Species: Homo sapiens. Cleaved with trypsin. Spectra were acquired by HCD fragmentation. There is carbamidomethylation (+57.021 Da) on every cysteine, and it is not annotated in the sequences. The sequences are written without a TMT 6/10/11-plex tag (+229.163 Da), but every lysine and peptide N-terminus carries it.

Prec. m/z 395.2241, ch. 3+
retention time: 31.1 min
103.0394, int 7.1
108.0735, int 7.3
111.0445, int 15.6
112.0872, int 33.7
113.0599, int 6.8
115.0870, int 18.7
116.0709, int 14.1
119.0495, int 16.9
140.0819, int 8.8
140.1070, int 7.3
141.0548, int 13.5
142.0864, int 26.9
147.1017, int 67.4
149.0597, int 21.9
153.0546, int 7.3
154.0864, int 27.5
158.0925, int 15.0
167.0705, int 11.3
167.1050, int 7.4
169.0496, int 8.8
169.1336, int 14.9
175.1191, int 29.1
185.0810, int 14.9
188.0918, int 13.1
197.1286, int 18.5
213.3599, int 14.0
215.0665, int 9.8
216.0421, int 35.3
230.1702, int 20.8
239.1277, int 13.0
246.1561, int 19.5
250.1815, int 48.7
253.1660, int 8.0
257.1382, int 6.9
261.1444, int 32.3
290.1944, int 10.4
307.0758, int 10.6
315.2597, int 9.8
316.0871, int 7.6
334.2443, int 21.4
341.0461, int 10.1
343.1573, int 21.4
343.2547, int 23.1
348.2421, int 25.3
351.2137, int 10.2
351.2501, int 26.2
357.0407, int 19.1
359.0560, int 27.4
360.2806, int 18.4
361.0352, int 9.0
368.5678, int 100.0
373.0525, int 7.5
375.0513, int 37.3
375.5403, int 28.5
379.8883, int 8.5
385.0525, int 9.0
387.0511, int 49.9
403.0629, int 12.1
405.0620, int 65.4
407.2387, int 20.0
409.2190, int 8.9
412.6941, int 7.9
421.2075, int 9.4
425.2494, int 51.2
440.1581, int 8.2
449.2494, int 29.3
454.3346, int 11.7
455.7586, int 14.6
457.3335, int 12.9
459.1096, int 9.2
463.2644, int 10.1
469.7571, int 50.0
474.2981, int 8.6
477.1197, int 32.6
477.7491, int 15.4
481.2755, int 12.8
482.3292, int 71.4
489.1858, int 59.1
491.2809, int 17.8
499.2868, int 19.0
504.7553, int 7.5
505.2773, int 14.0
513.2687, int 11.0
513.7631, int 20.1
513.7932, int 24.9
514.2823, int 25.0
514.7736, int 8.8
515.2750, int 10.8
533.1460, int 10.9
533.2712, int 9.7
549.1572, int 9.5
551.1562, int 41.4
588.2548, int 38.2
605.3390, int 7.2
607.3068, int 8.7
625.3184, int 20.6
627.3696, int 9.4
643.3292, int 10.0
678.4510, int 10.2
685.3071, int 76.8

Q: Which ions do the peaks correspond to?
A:
- y1, 175.12
- y2, 246.16
- y3, 489.19
- y4, 588.25
- y5, 685.31
- y5^2+, 343.16
- y6^2+, 421.21
- b1, 343.25
- b2^2+, 250.18
- b4^2+, 348.24
- b5^2+, 469.76
- b6^2+, 505.28
- y1-NH3, 158.09
- y6-NH3^2+, 412.69
- b2-NH3, 482.33
- b3-NH3^2+, 290.19
- b4-NH3, 678.45
- a1, 315.26
- PVY[Phospho] internal, 440.16
- imm R-NH3, 112.09
- imm Y(ph), 216.04
- tag ion, 230.17

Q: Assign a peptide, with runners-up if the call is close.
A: LRPVY[Phospho]AR
Reliability: 99%
Could also be: none

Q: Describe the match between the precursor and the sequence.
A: The calculated value is m/z 395.2232, and the resulting error is +2.3 ppm.

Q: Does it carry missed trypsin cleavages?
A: None present.

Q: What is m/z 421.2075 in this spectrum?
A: What appears at m/z 421.2075 is y6^2+, namely the last 6 residues (RPVYAR), charge 2+.

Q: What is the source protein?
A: Exosome complex component MTR3 (EXOSC6, Q5RKV6), residues 36 to 42.